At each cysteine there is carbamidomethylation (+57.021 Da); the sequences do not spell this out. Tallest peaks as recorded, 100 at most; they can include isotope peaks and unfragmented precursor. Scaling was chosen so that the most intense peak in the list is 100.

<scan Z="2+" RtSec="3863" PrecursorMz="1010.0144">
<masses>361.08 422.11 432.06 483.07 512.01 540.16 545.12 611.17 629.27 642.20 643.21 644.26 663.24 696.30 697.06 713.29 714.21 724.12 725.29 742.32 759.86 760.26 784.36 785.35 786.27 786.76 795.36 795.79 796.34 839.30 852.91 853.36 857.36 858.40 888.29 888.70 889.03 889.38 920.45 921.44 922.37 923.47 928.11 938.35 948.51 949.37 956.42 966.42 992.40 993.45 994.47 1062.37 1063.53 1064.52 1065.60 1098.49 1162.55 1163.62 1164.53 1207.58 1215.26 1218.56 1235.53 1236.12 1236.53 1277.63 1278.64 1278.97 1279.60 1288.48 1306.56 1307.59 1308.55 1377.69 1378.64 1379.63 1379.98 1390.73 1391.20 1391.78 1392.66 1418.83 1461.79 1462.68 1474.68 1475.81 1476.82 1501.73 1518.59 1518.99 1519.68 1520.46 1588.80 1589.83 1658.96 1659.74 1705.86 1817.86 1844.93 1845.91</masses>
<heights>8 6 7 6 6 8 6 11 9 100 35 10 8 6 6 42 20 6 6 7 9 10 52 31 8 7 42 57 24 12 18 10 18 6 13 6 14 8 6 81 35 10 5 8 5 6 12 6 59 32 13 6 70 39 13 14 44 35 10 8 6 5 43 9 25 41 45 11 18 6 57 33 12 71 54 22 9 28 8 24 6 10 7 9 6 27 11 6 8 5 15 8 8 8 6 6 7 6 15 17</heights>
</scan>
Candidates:
1) SGVADAGALDVAAHAAPLAADR 0.99
PTMs: none; Matched intensity: 69%; Bond coverage: 18 of 21; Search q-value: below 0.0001; Residues whose order the peaks leave open: G2-A4, A20-D21
Peak identities: y3 (361.08), y4 (432.06), b6-H2O (483.07), b7-H2O (540.16), y5 (545.12), b8-H2O (611.17), b8 (629.27), y6 (642.20), y6 iso1 (643.21), y7-NH3 (696.30), y7 (713.29), y7 iso1 (714.21), b9 (742.32), y16 2+ (759.86), y8 (784.36), y8 iso1 (785.35), y17 2+ (795.79), b10-H2O (839.30), y18 2+ (852.91), b10 (857.36), b10 iso1 (858.40), y9 (921.44), y9 iso1 (922.37), b11-H2O (938.35), b11 (956.42), y21 2+ (966.42), y10 (992.40), y10 iso1 (993.45), y11 (1063.53), y11 iso1 (1064.52), b13 (1098.49), y12 (1162.55), y12 iso1 (1163.62), a14 (1207.58), b14-NH3 (1218.56), b14 (1235.53), y13 (1277.63), b15-H2O (1288.48), b15 (1306.56), b15 iso1 (1307.59), b16 (1377.69), b16 iso1 (1378.64), y14 (1390.73), y15 (1461.79), b17 (1474.68), y16-NH3 (1501.73), b19 (1658.96), b21 (1844.93), b21 iso1 (1845.91)

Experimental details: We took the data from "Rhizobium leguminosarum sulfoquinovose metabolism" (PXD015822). Source species: Rhizobium cf. leguminosarum. enzyme=trypsin. Tandem mass spectra were obtained on LTQ Orbitrap Elite by means of CID fragmentation. Fragment tolerance: 0.5 m/z.